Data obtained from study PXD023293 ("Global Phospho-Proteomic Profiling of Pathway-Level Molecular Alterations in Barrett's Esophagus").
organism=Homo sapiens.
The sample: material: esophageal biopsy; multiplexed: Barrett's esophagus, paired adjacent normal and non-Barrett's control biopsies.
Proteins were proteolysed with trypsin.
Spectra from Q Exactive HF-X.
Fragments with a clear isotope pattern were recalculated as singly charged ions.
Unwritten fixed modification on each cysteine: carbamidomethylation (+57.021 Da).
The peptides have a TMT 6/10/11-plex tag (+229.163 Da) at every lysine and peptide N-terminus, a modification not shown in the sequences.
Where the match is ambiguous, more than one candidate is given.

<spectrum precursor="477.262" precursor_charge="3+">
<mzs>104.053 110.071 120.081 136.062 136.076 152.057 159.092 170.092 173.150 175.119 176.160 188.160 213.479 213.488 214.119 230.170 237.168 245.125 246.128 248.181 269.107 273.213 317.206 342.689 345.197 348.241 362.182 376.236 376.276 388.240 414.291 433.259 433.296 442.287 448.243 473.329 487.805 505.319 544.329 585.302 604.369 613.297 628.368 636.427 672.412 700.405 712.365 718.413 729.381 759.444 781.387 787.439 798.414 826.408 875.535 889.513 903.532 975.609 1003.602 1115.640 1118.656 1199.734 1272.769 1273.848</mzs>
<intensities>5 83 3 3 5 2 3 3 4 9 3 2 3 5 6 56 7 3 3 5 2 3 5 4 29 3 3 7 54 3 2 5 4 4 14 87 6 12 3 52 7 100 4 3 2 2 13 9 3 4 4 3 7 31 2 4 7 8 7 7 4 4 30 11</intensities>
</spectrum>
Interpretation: DMHVNMPK, probability 0.99
PTMs: only the fixed ones
Elemental formula: C56[13C]8H106N14[15N]2O16S2
Bond coverage: 6 of 7
Observed mass: 1428.764 Da
Specificity: one end was not made by the enzyme
Ion assignments: 104.053 [immonium M], 110.071 [immonium H], 214.119 [int VN], 230.170 [whole tag], 237.168 [y2^2], 269.107 [int MH], 317.206 [a1], 345.197 [b1], 376.276 [y1], 448.243 [a2], 473.329 [y2], 585.302 [a3], 604.369 [y3], 613.297 [b3], 700.405 [y4-H2O], 712.365 [b4], 718.413 [y4], 798.414 [a5], 826.408 [b5]